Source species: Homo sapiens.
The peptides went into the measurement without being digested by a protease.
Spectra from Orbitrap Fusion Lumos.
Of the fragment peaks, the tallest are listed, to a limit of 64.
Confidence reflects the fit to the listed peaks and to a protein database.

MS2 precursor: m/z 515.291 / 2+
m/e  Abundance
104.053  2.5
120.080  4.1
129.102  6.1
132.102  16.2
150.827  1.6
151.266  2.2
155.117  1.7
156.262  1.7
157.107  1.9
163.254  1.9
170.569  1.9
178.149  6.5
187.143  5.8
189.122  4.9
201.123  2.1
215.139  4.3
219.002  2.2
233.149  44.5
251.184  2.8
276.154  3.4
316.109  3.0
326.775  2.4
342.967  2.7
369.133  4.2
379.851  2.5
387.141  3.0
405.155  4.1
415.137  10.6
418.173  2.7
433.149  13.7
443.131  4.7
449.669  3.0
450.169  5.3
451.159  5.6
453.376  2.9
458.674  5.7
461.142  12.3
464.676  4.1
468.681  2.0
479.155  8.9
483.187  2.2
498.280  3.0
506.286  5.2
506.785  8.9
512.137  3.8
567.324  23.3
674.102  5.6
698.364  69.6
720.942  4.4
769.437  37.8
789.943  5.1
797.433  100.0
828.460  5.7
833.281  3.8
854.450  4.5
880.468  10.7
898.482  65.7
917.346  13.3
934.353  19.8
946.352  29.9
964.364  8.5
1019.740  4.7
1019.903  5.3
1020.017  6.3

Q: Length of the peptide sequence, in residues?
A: Residues: 9.

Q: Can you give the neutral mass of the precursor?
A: 1028.567 Da, from (m/z − 1.00728) × 2.

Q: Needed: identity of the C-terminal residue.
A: Leucine or isoleucine, L/I.

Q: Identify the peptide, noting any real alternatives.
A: RPVVDMVTL, 98%

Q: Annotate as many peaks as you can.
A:
132.102,y1
233.149,y2
567.324,b5
698.364,b6
797.433,b7
898.482,b8
215.139,y2-H2O
880.468,b8-H2O
769.437,a7
506.286,precursor-H2O 2+
201.123,int. VT
104.053,M immonium

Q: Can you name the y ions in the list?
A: y1 and y2.

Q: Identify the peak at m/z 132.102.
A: The ion y1 gives the peak at m/z 132.102; it corresponds to the last residue (L), charge 1+.